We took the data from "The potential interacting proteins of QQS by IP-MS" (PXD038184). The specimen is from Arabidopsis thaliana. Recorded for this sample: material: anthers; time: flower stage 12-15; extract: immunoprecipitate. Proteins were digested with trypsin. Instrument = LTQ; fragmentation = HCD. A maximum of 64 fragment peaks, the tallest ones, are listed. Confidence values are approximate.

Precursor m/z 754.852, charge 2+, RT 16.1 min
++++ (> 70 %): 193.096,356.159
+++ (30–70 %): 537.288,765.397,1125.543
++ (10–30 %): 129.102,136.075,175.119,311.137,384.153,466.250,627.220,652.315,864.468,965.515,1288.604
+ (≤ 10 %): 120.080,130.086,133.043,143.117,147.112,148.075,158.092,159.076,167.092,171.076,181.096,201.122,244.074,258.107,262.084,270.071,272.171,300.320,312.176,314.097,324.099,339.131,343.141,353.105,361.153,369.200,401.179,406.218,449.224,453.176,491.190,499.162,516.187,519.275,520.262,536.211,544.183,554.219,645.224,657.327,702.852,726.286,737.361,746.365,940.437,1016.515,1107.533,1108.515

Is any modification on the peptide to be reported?
Yes. Reportable: carbamidomethylation on the N-terminus and carbamidomethylation on C3.

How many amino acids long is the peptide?
Number of residues: 12.

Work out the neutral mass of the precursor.
Evaluating 2 × (m/z − 1.00728) gives 1507.689 Da.

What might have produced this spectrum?
(cam)-YYC(cam)TVIDAPGHR
Confidence: strong

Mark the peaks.
175.119 (y(1)), 312.176 (y(2)), 369.200 (y(3)), 466.250 (y(4)), 537.288 (y(5)), 652.315 (y(6)), 765.397 (y(7)), 864.468 (y(8)), 965.515 (y(9)), 1125.543 (y(10)), 1288.604 (y(11)), 384.153 (b(2)), 544.183 (b(3)), 645.224 (b(4)), 158.092 (y(1)-NH3), 449.224 (y(4)-NH3), 520.262 (y(5)-NH3), 1107.533 (y(10)-H2O), 1108.515 (y(10)-NH3), 627.220 (b(4)-H2O), 726.286 (b(5)-H2O), 193.096 (a(1)), 356.159 (a(2)), 516.187 (a(3)), 201.122 (int. TV), 244.074 (int. C(cam)T-H2O), 262.084 (int. C(cam)T), 324.099 (int. YC(cam)), 343.141 (int. C(cam)TV-H2O), 361.153 (int. C(cam)TV), 133.043 (immonium C(cam)), 136.075 (immonium Y)

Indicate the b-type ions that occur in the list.
b2, b3 and b4.

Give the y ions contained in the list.
y1, y2, y3, y4, y5, y6, y7, y8, y9, y10 and y11.

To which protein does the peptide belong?
Elongation factor 1-alpha 1 (A1, P0DH99), residues 85 to 96; it is shared, with other genes numbering 2.